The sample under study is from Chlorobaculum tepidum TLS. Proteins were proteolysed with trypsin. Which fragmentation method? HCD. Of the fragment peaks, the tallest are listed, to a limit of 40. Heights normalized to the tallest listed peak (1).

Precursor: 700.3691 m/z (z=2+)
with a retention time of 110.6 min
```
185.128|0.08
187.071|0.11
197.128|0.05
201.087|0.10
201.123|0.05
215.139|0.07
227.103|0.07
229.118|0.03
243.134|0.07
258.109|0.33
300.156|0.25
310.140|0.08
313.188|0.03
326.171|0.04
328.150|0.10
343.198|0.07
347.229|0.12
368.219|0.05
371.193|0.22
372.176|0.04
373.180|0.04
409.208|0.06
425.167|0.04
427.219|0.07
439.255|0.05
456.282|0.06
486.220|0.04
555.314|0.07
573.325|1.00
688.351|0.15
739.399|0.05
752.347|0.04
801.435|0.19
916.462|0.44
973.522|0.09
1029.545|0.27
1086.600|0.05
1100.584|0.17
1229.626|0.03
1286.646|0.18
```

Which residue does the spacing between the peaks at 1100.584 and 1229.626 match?
It works out to 129.042, which fits glutamate (E) (residue mass 129.043).

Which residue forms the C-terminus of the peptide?
Lysine, i.e. K.

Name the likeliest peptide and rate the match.
IGEALDLDPETVK 0.99

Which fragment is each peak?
{"185.128": "internal AL", "187.071": "internal GE", "201.087": "internal EA", "201.123": "internal TV", "227.103": "internal PE", "229.118": "internal LD", "258.109": "internal GEA", "300.156": "b3", "310.140": "internal PET-18", "326.171": "internal LDP", "328.150": "internal PET", "343.198": "a4", "347.229": "y3", "371.193": "b4", "427.219": "internal PETV", "555.314": "y5-18", "573.325": "y5", "688.351": "y6", "801.435": "y7", "916.462": "y8", "1029.545": "y9", "1100.584": "y10", "1229.626": "y11", "1286.646": "y12"}

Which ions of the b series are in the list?
b3 and b4.

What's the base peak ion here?
m/z 573.325, ion y5, the last 5 residues (PETVK), charge 1+.

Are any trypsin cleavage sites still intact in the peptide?
No missed cleavages.